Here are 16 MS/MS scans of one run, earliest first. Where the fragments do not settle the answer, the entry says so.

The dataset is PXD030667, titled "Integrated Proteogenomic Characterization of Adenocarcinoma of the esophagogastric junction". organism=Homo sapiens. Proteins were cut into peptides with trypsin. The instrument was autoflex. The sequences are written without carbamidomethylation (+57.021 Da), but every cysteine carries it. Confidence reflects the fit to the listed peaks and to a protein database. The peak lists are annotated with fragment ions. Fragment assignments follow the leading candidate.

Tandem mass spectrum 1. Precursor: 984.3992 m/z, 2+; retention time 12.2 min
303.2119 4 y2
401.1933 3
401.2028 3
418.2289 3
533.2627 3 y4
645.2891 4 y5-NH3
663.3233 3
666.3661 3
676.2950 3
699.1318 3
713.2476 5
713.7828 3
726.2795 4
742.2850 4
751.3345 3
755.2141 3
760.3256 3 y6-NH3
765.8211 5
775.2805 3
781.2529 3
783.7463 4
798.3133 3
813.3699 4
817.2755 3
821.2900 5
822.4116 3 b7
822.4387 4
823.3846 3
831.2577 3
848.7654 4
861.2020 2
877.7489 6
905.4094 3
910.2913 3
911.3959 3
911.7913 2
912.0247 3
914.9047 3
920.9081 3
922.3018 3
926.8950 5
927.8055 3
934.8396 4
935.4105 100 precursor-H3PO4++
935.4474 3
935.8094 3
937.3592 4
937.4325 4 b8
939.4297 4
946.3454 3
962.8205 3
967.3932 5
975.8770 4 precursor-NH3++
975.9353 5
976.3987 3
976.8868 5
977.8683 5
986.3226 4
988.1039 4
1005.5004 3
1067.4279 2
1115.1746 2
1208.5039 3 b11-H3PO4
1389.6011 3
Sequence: RENPPVEDS[Phospho]SDEDDKR
Confidence in the match: 0.60
Also possible: RENPPVEDSS[Phospho]DEDDKR (confidence 0.30)
Source protein: Dolichyl-diphosphooligosaccharide--protein glycosyltransferase subunit STT3B (STT3B, Q8TCJ2)

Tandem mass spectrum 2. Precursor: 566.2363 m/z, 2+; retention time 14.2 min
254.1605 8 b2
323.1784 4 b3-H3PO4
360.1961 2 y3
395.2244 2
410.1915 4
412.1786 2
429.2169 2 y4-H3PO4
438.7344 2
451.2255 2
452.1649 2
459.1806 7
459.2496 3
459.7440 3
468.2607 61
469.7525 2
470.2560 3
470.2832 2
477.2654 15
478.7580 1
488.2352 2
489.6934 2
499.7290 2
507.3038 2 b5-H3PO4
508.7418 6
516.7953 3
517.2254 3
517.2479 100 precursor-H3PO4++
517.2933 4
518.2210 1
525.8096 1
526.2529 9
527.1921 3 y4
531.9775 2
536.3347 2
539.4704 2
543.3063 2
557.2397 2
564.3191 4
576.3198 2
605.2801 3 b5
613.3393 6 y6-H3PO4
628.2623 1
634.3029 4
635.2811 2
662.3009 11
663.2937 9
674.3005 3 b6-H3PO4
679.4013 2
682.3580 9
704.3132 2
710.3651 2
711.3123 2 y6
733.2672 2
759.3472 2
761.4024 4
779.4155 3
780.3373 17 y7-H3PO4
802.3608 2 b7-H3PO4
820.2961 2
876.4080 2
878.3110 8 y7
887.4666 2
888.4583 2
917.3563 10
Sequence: RPS[Phospho]ALS[Phospho]QGR
Confidence in the match: 0.98
Formula: C39H72N16O19P2; Cleavages seen: 4 of 8; Source protein: Platelet glycoprotein Ib alpha chain (GP1BA, P07359); Order not shown by the fragments: R1-P2, A4-L5, Q7-R9

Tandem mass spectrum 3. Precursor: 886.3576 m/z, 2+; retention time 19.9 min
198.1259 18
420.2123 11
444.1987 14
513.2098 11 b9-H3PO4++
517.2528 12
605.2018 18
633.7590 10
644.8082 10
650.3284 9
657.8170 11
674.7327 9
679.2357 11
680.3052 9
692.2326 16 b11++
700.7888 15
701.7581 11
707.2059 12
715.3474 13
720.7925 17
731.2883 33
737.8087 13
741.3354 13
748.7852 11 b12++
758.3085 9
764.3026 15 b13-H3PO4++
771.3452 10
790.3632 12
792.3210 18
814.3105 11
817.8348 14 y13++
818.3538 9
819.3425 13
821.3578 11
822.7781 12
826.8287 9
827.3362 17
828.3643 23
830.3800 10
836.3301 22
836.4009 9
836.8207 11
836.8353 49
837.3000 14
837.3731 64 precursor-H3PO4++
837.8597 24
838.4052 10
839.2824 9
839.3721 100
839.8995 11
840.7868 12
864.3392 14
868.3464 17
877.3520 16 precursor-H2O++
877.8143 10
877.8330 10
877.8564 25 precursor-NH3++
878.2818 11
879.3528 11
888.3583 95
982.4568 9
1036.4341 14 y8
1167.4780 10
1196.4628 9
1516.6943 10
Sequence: HDKS[Phospho]STEEEMEIEK
Confidence in the match: 0.45
Also possible: HDKSS[Phospho]TEEEMEIEK (confidence 0.35); HDKSST[Phospho]EEEMEIEK (confidence 0.10)
Source protein: Golgin subfamily B member 1 (GOLGB1, Q14789)

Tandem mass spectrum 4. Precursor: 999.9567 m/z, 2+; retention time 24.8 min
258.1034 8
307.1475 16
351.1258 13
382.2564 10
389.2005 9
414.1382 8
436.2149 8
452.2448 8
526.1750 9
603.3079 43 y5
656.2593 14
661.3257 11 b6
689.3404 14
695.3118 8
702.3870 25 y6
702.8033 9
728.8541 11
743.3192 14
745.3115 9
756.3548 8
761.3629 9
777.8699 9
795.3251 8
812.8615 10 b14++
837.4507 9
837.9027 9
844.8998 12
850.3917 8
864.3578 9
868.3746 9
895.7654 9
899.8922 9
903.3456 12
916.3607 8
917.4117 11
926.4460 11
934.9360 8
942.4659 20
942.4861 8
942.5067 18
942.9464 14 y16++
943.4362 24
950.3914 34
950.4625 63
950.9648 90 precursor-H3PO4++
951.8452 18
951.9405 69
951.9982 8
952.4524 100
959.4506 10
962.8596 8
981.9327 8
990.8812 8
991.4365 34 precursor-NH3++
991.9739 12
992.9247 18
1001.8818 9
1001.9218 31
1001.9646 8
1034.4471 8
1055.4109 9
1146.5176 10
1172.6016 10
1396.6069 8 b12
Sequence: NTETSKS[Phospho]PEKDVPMVEK
Confidence in the match: 0.80
Also possible: anything else (confidence 0.20)

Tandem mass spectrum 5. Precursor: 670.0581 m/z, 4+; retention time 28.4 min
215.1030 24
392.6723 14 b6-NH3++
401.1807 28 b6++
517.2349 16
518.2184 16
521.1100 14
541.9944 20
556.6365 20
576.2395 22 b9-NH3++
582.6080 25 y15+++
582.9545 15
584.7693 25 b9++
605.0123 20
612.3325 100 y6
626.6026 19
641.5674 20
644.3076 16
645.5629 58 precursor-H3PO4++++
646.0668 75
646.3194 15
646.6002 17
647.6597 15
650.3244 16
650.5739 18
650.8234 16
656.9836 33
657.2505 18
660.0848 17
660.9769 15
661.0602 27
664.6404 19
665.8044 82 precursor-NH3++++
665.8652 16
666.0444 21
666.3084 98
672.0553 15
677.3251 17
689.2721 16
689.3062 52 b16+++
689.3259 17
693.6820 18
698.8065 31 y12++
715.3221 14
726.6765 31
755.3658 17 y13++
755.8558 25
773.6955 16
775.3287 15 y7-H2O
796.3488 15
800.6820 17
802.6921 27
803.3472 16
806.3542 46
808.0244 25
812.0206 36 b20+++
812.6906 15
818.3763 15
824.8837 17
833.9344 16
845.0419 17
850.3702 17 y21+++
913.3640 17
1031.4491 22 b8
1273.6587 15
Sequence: KQDEYHMVHLVCTSRT[Phospho]PPSSPK
Confidence in the match: 0.55
Also possible: KQDEYHMVHLVCTS[Phospho]RTPPSSPK (confidence 0.20); KQDEYHMVHLVCT[Phospho]SRTPPSSPK (confidence 0.10); anything else (confidence 0.15)
Source protein: Homocysteine-responsive endoplasmic reticulum-resident ubiquitin-like domain member 2 protein (HERPUD2, Q9BSE4)

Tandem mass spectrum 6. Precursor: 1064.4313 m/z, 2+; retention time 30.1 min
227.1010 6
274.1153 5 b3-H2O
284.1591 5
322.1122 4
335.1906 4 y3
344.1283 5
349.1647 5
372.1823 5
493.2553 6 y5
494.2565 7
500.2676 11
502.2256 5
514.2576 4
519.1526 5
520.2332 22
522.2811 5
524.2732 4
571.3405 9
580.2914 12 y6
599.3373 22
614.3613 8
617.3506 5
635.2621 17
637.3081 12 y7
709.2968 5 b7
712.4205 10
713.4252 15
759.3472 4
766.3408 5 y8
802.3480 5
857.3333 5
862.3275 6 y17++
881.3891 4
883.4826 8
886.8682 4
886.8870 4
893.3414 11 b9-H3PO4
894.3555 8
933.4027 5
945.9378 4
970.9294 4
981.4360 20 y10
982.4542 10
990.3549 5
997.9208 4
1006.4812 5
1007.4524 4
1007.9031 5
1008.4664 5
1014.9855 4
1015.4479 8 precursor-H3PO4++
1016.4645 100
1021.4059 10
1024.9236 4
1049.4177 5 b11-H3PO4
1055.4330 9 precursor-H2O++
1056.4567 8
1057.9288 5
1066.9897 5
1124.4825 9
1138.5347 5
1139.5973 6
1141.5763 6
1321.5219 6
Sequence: FSGISGCS[Phospho]DGVSQEGSASSTK
Confidence in the match: 0.75
Also possible: FSGIS[Phospho]GCSDGVSQEGSASSTK (confidence 0.10); anything else (confidence 0.15)
Source protein: Rapamycin-insensitive companion of mTOR (RICTOR, Q6R327)

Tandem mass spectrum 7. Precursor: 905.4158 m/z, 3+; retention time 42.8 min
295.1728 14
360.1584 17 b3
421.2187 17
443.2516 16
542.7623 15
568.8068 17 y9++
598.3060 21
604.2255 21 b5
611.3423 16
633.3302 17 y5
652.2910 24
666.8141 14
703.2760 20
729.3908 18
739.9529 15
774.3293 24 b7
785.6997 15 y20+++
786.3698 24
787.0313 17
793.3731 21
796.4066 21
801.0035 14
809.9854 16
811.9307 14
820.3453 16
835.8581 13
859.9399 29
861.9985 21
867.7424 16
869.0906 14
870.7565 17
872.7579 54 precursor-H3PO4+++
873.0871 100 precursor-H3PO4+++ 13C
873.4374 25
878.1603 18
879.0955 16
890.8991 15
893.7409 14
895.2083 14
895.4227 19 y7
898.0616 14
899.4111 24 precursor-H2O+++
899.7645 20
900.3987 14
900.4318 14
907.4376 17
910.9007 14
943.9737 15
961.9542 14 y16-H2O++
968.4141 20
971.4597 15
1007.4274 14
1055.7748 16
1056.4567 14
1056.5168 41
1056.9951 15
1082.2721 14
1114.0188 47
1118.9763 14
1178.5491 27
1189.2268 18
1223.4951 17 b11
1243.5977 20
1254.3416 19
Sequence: MEVEDGLGS[Phospho]PKPEEIKDFSYVHK
Confidence in the match: 0.90
Formula: C117H181N28O42PS; Cleavages seen: 7 of 22; Source protein: Mediator of RNA polymerase II transcription subunit 13-like (MED13L, Q71F56); Order not shown by the fragments: M1-V3, E4-D5, G6-L7, G8-K11, P12-E14, I15-K16, D17-F18, S19-K23

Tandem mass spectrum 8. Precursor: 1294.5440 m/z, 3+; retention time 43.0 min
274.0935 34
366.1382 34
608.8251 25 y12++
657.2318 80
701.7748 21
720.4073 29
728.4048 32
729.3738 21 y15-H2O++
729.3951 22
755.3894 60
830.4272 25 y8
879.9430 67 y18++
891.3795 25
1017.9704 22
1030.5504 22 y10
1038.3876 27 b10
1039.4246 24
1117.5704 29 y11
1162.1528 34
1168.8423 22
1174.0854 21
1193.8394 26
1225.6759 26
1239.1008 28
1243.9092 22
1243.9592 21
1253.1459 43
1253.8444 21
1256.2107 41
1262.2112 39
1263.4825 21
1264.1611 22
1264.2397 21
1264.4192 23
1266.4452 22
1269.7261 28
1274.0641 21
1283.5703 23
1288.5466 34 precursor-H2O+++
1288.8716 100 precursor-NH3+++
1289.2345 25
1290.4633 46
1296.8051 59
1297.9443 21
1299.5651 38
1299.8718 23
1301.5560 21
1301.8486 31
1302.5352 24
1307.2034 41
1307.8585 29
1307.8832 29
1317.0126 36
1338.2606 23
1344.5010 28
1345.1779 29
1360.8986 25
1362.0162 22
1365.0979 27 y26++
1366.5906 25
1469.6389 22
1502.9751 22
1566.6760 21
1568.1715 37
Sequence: S[Phospho]PVQEASSATDTDTNS[Phospho]QEDPADTASVSSLSLSTGHTK
Confidence in the match: 0.15
Also possible: S[Phospho]PVQEAS[Phospho]SATDTDTNSQEDPADTASVSSLSLSTGHTK (confidence 0.15); S[Phospho]PVQEASS[Phospho]ATDTDTNSQEDPADTASVSSLSLSTGHTK (confidence 0.10); S[Phospho]PVQEASSATDTDT[Phospho]NSQEDPADTASVSSLSLSTGHTK (confidence 0.05); anything else (confidence 0.55)

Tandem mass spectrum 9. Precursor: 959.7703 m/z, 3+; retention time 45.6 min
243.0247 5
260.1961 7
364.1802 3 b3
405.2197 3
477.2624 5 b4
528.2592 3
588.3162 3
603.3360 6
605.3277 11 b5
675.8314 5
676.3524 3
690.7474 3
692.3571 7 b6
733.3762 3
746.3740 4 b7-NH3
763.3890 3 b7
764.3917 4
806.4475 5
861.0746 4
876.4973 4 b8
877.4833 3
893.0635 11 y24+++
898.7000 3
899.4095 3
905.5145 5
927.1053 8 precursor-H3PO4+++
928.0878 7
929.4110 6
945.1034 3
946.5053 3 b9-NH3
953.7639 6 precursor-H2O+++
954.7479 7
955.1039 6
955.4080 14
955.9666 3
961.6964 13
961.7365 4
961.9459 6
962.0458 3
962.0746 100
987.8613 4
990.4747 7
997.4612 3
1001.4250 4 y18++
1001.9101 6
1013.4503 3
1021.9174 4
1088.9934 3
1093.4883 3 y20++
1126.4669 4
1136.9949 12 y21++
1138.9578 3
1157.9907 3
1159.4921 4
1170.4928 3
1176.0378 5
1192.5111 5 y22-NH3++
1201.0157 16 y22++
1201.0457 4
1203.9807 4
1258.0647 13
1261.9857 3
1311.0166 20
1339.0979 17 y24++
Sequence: TVYLQSALSSSTSAEKFPS[Phospho]PHPS[Phospho]PAK
Confidence in the match: 0.15
Also possible: TVYLQSALS[Phospho]SSTSAEKFPSPHPS[Phospho]PAK (confidence 0.15); TVYLQSALSSSTS[Phospho]AEKFPSPHPS[Phospho]PAK (confidence 0.10); TVYLQSALSS[Phospho]STSAEKFPSPHPS[Phospho]PAK (confidence 0.10); anything else (confidence 0.50)

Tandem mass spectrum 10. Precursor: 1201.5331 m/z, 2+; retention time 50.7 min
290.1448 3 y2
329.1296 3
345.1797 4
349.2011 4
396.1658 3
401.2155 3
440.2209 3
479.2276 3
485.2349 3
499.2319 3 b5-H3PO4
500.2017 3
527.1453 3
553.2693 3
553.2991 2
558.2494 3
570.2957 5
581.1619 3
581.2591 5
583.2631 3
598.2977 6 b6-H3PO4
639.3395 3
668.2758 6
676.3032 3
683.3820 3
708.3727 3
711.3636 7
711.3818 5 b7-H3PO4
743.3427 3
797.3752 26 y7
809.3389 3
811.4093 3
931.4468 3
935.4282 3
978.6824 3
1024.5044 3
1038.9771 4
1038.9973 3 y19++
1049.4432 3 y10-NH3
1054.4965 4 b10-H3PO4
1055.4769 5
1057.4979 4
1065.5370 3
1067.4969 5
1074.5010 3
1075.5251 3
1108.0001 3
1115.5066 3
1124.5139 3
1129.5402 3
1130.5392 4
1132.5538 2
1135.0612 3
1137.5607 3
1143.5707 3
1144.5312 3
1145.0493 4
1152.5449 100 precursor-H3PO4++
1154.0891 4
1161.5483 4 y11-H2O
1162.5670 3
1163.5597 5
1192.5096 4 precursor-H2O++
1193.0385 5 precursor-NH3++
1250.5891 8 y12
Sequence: TGS[Phospho]RDVIPMDALGPDGYSTVDR
Confidence in the match: 0.50
Also possible: T[Phospho]GSRDVIPMDALGPDGYSTVDR (confidence 0.40)
Source protein: Splicing regulator ARVCF (ARVCF, O00192)

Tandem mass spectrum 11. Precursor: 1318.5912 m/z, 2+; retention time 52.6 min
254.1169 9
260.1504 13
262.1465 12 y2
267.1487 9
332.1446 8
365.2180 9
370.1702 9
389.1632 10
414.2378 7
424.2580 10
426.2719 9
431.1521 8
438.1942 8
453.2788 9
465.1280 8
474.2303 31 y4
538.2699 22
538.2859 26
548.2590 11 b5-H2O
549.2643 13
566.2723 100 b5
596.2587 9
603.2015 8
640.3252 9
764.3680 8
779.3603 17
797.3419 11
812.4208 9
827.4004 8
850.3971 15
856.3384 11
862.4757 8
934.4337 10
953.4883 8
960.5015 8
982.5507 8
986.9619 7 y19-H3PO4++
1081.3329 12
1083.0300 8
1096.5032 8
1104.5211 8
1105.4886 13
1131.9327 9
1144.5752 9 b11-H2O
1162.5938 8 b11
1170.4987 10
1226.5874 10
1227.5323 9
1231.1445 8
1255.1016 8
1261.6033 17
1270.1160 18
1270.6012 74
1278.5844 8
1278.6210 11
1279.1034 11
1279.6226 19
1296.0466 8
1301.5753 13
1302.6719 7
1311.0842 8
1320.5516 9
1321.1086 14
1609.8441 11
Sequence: SPLMHPDALVTAFQQSGSQS[Phospho]PDSR
Confidence in the match: 0.40
Also possible: SPLMHPDALVTAFQQS[Phospho]GSQSPDSR (confidence 0.10); SPLMHPDALVTAFQQSGS[Phospho]QSPDSR (confidence 0.10); anything else (confidence 0.40)

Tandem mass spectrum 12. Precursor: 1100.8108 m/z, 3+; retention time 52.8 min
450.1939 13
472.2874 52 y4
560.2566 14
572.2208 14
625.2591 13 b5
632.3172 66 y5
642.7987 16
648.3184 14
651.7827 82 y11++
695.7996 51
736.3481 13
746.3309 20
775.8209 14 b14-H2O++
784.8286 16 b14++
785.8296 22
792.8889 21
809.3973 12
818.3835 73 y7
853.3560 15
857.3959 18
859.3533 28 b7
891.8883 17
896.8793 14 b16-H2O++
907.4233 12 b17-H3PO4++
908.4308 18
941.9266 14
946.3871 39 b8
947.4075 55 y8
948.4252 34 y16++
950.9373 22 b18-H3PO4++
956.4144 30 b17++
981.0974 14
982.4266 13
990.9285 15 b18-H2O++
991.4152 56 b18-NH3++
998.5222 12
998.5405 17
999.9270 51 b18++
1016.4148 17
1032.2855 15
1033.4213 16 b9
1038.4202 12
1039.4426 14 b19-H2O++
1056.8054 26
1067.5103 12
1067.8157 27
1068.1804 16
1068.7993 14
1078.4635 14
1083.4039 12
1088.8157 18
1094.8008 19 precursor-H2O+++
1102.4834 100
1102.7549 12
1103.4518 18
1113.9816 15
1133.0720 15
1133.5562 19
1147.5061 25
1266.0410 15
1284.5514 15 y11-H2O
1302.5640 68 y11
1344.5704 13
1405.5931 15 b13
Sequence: KIS[Phospho]SESFSSLGSDYLETSPEEEGECPLSR
Confidence in the match: 0.40
Also possible: KISS[Phospho]ESFSSLGSDYLETSPEEEGECPLSR (confidence 0.30); KISSES[Phospho]FSSLGSDYLETSPEEEGECPLSR (confidence 0.15); anything else (confidence 0.15)
Source protein: Guanylate cyclase soluble subunit alpha-2 (GUCY1A2, P33402)

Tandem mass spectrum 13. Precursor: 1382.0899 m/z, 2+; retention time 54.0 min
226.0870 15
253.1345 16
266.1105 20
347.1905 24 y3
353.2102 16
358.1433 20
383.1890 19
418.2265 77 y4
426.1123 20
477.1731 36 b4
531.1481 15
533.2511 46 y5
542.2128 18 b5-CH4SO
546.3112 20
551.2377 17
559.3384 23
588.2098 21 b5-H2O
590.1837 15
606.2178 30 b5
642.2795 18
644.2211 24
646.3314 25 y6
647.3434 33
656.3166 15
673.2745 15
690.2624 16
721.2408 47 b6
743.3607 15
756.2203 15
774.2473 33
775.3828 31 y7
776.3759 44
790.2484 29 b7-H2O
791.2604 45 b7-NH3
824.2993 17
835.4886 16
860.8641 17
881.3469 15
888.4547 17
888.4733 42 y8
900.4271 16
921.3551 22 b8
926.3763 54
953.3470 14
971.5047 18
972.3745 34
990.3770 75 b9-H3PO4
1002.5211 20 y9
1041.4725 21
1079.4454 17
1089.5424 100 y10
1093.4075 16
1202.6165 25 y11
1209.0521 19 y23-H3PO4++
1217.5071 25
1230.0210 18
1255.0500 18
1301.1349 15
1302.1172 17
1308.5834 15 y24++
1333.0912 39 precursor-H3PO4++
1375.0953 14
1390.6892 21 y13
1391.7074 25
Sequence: M[Oxidation]TNNEDSLS[Phospho]PTSSTLSNLELDAAEK
Confidence in the match: 0.50
Also possible: M[Oxidation]TNNEDSLSPTS[Phospho]STLSNLELDAAEK (confidence 0.30); M[Oxidation]TNNEDSLSPT[Phospho]SSTLSNLELDAAEK (confidence 0.10)
Source protein: Myocardin-related transcription factor B (MRTFB, Q9ULH7)

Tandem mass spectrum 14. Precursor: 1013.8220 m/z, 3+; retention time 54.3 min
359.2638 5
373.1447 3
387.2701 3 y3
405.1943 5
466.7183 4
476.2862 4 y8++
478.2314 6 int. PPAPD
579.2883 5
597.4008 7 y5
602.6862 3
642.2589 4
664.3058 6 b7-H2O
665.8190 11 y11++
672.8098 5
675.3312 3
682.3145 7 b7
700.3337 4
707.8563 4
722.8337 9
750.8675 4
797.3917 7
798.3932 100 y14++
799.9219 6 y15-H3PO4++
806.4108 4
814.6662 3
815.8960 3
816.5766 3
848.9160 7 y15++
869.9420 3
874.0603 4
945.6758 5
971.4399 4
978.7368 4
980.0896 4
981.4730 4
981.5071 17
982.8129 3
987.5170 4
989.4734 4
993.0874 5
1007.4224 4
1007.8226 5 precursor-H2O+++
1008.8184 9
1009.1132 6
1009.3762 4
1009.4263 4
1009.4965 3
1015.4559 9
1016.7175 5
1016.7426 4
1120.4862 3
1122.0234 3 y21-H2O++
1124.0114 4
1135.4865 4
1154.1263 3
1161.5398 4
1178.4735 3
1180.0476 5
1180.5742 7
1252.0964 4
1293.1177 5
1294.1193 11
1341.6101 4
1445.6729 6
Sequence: GQAAQPEPSTGFTATPPAPDS[Phospho]PQEPLVLR
Confidence in the match: 0.90
Formula: C130H204N35O47P; Cleavages seen: 7 of 28; Source protein: Transmembrane and ubiquitin-like domain-containing protein 1 (TMUB1, Q9BVT8); Order not shown by the fragments: G1-E7, P8-A14, P16-A18, P19-S21, P22-E24, P25-L26, V27-R29

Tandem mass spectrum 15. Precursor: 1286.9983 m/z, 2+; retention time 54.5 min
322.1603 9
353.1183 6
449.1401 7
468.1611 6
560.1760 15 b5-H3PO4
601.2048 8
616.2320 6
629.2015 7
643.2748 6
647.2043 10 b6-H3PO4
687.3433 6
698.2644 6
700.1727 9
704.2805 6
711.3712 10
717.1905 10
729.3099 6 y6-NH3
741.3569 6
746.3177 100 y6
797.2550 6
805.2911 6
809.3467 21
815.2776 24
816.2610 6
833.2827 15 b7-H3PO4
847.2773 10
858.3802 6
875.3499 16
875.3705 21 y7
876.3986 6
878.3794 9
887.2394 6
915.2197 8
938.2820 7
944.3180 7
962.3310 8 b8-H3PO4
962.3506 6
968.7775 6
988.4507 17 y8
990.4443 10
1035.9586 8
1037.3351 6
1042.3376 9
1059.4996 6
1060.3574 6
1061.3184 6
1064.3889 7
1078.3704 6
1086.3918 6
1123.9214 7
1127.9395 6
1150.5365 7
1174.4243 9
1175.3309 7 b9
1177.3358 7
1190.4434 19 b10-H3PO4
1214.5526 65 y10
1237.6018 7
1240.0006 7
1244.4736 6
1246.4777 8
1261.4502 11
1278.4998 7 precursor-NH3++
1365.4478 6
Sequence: CSDS[Phospho]QSWEDIAPEIEPCAENR
Confidence in the match: 0.40
Also possible: CS[Phospho]DSQSWEDIAPEIEPCAENR (confidence 0.30); CSDSQS[Phospho]WEDIAPEIEPCAENR (confidence 0.30)
Source protein: TP53-binding protein 1 (TP53BP1, Q12888)

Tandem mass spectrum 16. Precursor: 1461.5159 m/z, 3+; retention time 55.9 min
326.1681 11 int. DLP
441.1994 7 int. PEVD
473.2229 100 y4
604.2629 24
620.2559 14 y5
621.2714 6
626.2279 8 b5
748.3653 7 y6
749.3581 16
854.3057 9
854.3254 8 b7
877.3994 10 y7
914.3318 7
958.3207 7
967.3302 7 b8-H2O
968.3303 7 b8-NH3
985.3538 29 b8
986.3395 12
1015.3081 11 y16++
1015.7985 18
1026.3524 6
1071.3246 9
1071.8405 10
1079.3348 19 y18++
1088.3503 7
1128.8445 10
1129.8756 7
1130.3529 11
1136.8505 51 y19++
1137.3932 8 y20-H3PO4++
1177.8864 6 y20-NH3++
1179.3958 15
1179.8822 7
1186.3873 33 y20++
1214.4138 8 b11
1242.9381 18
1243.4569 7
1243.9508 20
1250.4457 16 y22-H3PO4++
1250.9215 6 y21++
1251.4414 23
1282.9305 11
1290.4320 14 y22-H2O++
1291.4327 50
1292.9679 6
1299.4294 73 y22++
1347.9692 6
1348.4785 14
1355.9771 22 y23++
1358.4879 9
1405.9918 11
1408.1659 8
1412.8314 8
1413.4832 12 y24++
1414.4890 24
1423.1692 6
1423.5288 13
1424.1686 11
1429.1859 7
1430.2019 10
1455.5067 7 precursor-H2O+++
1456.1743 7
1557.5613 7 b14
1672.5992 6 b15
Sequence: FSEMMNNMGGDEDVDLPEVDGADDDS[Phospho]QDS[Phospho]DDEKM[Oxidation]PDLE
Confidence in the match: 0.90
Formula: C167H254N42O84P2S4; Cleavages seen: 16 of 37; Source protein: Prostaglandin E synthase 3 (PTGES3, Q15185); Order not shown by the fragments: F1-M5, G9-D11, E12-V14, G21-A22, D23-D31, P35-E38